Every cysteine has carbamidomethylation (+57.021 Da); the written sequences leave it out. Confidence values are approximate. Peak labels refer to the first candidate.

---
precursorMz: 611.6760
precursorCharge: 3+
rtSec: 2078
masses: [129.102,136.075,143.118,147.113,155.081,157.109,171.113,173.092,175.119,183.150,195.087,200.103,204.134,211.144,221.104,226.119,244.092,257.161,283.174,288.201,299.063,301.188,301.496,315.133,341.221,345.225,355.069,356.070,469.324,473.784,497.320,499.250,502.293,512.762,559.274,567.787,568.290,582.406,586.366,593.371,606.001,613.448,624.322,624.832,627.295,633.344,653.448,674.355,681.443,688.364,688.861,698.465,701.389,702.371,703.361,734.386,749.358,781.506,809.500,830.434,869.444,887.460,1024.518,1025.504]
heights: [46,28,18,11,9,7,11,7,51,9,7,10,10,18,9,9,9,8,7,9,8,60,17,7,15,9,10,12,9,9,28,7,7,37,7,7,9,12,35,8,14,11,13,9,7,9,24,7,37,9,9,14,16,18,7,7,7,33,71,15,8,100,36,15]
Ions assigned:
175.119  y(1)
345.225  y(3)
586.366  y(5)
701.389  y(6)
830.434  y(7)
887.460  y(8)
1024.518  y(9)
512.762  y(9)++
497.320  b(5)
681.443  b(7)
341.221  b(7)++
809.500  b(8)
473.784  b(9)++
502.293  b(10)++
624.322  b(12)++
688.364  b(13)++
157.109  y(1)-H2O
257.161  y(2)-NH3
869.444  y(8)-H2O
567.787  y(10)-H2O++
593.371  b(6)-NH3
469.324  a(5)
653.448  a(7)
781.506  a(8)
606.001  p-NH3+++
143.118  internal-AV-CO
171.113  internal-AV
195.087  internal-HG
200.103  internal-AQ
244.092  internal-DQ
568.290  y(10)-H2O++ isotope
688.861  b(13)++ isotope
ID: RLAGVLAQHGEDQLAVR (secure)
PTMs: none | Chemical formula: C78H133N27O24 | Calculated monoisotopic mass: 1832.0017 Da | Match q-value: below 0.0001 | Order not fixed by the main ion series: R1-V5, L6-A7, A15-V16

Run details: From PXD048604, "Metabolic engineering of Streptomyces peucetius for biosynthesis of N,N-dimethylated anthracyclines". The sample was obtained from Streptomyces peucetius subsp. caesius. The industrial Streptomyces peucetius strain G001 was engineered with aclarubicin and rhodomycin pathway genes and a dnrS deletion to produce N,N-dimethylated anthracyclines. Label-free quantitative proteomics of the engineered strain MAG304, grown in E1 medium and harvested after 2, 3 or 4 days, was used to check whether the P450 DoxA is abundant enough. The proteins were cleaved with trypsin. The peptide ions were fragmented by HCD; the mass spectrometer was Q Exactive HF.